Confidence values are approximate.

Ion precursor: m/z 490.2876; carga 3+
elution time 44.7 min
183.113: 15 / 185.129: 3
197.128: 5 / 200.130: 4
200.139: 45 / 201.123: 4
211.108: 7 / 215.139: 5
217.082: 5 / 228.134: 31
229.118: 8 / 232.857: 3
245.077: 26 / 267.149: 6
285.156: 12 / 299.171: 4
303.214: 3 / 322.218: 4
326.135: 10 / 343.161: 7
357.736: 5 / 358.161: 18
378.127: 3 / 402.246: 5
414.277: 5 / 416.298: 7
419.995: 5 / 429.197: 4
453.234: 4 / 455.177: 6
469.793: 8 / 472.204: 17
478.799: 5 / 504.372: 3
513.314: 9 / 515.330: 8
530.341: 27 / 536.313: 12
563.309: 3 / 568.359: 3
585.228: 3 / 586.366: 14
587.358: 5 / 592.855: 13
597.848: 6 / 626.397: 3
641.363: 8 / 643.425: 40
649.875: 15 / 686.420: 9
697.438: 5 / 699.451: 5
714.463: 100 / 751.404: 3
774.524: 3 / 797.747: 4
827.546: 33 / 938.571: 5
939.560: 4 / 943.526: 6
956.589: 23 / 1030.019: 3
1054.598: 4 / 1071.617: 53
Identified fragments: 185.129 (internal IA), 200.139 (y3-NH3^2), 201.123 (internal LD-CO), 217.082 (internal DE-CO), 228.134 (internal LN), 229.118 (internal LD), 245.077 (internal DE), 285.156 (b3), 299.171 (internal ALN), 303.214 (y2), 322.218 (y5^2), 343.161 (internal NLD), 357.736 (y6^2), 358.161 (internal LDE), 414.277 (y7^2), 416.298 (y3), 429.197 (internal DEIA), 469.793 (y8-H2O^2), 472.204 (internal NLDE), 478.799 (y8^2), 513.314 (y4-NH3), 530.341 (y4), 536.313 (y9^2), 592.855 (y10^2), 626.397 (y5-NH3), 641.363 (y11-NH3^2), 643.425 (y5), 649.875 (y11^2), 697.438 (y6-NH3), 714.463 (y6), 827.546 (y7), 938.571 (y8-H2O), 939.560 (y8-NH3), 956.589 (y8), 1054.598 (y9-NH3), 1071.617 (y9)
Hits:
1. GLNLDEIALNLRK (confidence 0.99)
Precursor error: +0.0 ppm | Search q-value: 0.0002 | From protein: DNA-directed RNA polymerase subunit beta' (rpoC, Q8KG14) | Position in protein: 202-214 | Protein's organism: Chlorobaculum tepidum | Residues whose order the peaks leave open: G1-L2, R12-K13

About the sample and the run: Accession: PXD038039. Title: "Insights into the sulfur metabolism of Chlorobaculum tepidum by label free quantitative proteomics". Organism(s): Chlorobaculum tepidum TLS. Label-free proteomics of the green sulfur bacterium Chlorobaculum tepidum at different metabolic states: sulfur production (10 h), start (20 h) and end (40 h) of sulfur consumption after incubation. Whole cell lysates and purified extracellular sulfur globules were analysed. Conditions of this sample: material: extracellular sulfur globules; time: 40 hours post incubation. Enzyme: trypsin. The data were collected using HCD fragmentation.